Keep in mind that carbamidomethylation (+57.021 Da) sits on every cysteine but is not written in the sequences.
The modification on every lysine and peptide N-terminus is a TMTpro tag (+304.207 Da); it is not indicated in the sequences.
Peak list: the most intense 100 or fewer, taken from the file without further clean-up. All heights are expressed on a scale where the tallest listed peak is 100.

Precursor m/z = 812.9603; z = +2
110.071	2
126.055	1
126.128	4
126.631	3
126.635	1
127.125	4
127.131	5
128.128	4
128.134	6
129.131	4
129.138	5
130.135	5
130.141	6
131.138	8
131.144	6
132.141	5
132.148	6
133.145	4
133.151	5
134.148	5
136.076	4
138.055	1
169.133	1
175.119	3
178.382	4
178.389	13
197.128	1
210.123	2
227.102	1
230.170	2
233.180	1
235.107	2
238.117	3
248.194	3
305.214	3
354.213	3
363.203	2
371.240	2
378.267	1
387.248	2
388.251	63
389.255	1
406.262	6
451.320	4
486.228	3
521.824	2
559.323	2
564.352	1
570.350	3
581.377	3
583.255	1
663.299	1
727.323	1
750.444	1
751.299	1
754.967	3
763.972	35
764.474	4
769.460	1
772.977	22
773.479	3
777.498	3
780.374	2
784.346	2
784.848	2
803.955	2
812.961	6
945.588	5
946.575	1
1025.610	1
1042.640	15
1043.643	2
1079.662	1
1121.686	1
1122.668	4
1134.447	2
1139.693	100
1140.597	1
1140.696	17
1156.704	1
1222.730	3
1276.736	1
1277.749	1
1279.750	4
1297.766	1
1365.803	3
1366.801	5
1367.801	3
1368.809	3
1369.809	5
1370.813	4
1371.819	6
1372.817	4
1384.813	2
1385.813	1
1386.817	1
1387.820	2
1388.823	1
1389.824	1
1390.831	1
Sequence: T[Phospho]PPPAPVPIPVR (secure)
Molecular formula: C67[13C]7H123N16[15N]2O20P
Calculated monoisotopic mass: 1623.9074 Da
Precursor mass error: -0.8 ppm
Cleavages seen: 7 of 11
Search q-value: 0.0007
Species: Mus musculus
Measured neutral mass: 1623.906 Da
Residues whose order the peaks leave open: P4-A5, P6-V7, P8-I9, P10-V11
Peaks accounted for: 1139.693 y11, 763.972 parent-98^2, 1140.696 y11 13C, 1042.640 y10, 131.138 tag reporter, 812.961 parent^2, 131.144 tag reporter, 130.141 tag reporter, 128.134 tag reporter, 132.148 tag reporter, 130.135 tag reporter, 127.131 tag reporter, 945.588 y9, 129.138 tag reporter, 133.151 tag reporter, 132.141 tag reporter, 134.148 tag reporter, 133.145 tag reporter, 128.128 tag reporter, 129.131 tag reporter, 1122.668 y11-17, 126.128 tag reporter, 127.125 tag reporter, 764.474 parent-98^2 13C, 305.214 whole tag, 777.498 y7, 354.213 y3-17, 175.119 y1, 581.377 y5, 570.350 y11^2, 486.228 b1, 521.824 y10^2, 803.955 parent-18^2, 1043.643 y10 13C, 559.323 internal PPPAPV, 363.203 internal PPPA, 371.240 y3, 946.575 b7-98, 169.133 internal PV-28, 197.128 internal PV, 1025.610 y10-17, 750.444 b5-98, 564.352 y5-17, 1156.704 b9-98

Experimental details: The sample comes from Mus musculus. Recorded for this sample: strain: Collaborative Cross strains (mixed in multiplex); material: kidney; treatment: fasted 6 hours; extract: Fe-NTA phosphopeptide enrichment; multiplexed samples: male and female mice of 58 Collaborative Cross strains plus pooled reference. Cleavage enzyme: trypsin. Peptide fragmentation: HCD.